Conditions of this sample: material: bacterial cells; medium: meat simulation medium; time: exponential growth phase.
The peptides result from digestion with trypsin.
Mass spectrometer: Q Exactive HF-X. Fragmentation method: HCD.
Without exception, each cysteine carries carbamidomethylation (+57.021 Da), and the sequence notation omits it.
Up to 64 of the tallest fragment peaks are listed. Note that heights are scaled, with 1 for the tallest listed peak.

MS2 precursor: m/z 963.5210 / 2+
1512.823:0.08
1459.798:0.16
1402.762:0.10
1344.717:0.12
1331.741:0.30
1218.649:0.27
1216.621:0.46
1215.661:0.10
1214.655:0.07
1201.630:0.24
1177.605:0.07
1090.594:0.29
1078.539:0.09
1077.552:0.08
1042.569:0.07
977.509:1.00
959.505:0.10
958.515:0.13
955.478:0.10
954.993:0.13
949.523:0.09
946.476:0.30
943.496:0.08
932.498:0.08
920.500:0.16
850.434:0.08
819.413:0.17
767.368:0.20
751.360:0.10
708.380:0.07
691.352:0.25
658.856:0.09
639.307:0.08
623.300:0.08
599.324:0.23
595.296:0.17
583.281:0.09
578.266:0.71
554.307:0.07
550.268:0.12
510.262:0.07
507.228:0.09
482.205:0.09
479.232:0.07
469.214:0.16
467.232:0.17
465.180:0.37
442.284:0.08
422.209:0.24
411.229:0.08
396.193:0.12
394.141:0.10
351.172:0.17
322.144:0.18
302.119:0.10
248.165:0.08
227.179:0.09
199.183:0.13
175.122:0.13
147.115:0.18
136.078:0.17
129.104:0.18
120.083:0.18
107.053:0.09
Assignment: LD[Dehydrated]ANAGAIQLPIGAEDTFK
Match confidence: medium
Neutral mass: 1925.027 Da
Fragment assignments: 120.083 imm(F), 129.104 y1-18, 147.115 y1, 396.193 b4, 467.232 b5, 507.228 b6-17, 510.262 y4, 578.266 b7-17, 583.281 int. PIGAED, 595.296 b7, 639.307 y5, 691.352 b8-17, 708.380 b8, 767.368 y7, 819.413 b9-17, 932.498 b10-17, 949.523 b10, 954.993 precursor-17^2, 959.505 y9-18, 977.509 y9, 1090.594 y10, 1201.630 y11-17, 1218.649 y11, 1331.741 y12, 1459.798 y14, 1512.823 y15-18